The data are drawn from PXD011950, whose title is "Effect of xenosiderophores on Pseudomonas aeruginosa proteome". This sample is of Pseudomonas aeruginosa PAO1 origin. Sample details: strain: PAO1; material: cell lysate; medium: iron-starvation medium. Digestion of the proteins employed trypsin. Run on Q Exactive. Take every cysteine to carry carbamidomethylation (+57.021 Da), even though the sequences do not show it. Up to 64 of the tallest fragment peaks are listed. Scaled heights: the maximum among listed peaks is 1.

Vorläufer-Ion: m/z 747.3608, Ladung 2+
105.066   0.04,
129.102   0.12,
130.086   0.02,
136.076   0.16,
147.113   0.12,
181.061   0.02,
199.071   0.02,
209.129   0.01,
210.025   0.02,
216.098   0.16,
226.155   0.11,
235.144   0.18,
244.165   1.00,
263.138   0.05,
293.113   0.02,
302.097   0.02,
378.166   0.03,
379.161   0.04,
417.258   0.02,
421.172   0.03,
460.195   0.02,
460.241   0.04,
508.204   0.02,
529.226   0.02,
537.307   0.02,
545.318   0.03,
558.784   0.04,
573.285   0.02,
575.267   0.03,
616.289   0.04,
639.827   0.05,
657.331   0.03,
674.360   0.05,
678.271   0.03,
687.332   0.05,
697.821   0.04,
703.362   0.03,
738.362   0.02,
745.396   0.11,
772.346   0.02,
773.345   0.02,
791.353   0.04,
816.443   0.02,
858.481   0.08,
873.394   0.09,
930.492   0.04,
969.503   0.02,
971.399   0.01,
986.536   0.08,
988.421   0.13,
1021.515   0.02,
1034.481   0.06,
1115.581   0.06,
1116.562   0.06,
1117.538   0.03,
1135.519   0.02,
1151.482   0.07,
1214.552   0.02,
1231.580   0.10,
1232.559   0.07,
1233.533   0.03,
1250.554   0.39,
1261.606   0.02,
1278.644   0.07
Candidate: VYDGENLKDTDPK
Probability correct: 99%
Could also be: none found
Precursor error: +1.7 ppm
Explained intensity: 66%
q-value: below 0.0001
Source protein: PrkA AAA domain-containing protein (PA0588, Q9I5U9)
Organism: Pseudomonas aeruginosa
Residues whose order the peaks leave open: G4-E5
Assigned peaks: 147.113: y(1), 244.165: y(2), 460.241: y(4), 575.267: y(5), 703.362: y(6), 816.443: y(7), 930.492: y(8), 1116.562: y(10), 558.784: y(10)^2, 1231.580: y(11), 616.289: y(11)^2, 697.821: y(12)^2, 263.138: b(2), 378.166: b(3), 678.271: b(6), 791.353: b(7), 1034.481: b(9), 1135.519: b(10), 1250.554: b(11), 129.102: y(1)-H2O, 130.086: y(1)-NH3, 226.155: y(2)-H2O, 1214.552: y(11)-NH3, 773.345: b(7)-H2O, 1232.559: b(11)-H2O, 1233.533: b(11)-NH3, 235.144: a(2), 738.362: prec-H2O^2, 302.097: int(DGE), 136.076: imm. Y
Probably mixed in: SQYEQLAEQNRK (2+), giving 216.098: b(2), 379.161: b(3), 417.258: y(3), 508.204: b(4), 545.318: y(4), 674.360: y(5), 745.396: y(6), 858.481: y(7), 986.536: y(8), 1115.581: y(9), 1278.644: y(10)